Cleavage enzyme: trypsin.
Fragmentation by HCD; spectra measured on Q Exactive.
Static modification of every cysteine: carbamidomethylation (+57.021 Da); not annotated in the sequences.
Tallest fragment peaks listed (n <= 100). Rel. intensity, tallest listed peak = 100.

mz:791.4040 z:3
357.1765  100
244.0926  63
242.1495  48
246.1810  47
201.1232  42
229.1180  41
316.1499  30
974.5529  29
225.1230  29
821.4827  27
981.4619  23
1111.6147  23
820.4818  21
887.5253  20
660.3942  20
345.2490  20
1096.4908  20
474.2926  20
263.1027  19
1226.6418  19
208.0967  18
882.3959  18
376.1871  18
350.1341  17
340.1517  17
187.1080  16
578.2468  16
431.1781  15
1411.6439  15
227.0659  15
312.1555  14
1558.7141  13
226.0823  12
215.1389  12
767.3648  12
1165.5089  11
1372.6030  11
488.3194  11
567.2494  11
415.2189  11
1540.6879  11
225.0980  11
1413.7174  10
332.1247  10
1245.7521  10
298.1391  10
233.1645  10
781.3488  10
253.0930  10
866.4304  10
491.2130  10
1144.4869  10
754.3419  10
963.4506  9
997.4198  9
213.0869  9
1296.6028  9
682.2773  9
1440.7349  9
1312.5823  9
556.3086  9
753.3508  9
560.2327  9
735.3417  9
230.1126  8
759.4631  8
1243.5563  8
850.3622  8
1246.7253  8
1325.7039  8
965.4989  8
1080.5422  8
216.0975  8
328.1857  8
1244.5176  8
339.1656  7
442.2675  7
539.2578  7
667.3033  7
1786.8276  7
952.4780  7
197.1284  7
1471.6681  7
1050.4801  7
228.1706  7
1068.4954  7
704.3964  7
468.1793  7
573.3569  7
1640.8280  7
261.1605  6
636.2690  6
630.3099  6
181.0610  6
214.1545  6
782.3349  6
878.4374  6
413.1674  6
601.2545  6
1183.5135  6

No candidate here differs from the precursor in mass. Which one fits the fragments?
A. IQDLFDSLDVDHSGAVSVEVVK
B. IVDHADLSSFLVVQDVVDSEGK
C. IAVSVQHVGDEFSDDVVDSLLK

A, namely IQDLFDSLDVDHSGAVSVEVVK. Matched b and y fragment ions: 17 for A, 2 for B and 0 for C.

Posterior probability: 99%
Annotation: 214.1545 = a2; 216.0975 = internal SGA; 225.1230 = b2-NH3; 228.1706 = y2-H2O; 242.1495 = b2; 246.1810 = y2; 298.1391 = internal DSL-H2O; 316.1499 = internal DSL; 328.1857 = internal LDV; 332.1247 = internal FDS-H2O; 339.1656 = b3-H2O; 340.1517 = b3-NH3; 345.2490 = y3; 350.1341 = internal FDS; 357.1765 = b3; 376.1871 = internal DLF; 415.2189 = internal SLDV; 431.1781 = internal DSLD; 474.2926 = y4; 491.2130 = internal DLFD; 556.3086 = y11²⁺; 573.3569 = y5; 660.3942 = y6; 759.4631 = y7; 878.4374 = y17²⁺; 887.5253 = y9; 974.5529 = y10; 1111.6147 = y11; 1226.6418 = y12; 1325.7039 = y13; 1440.7349 = y14; 1640.8280 = y16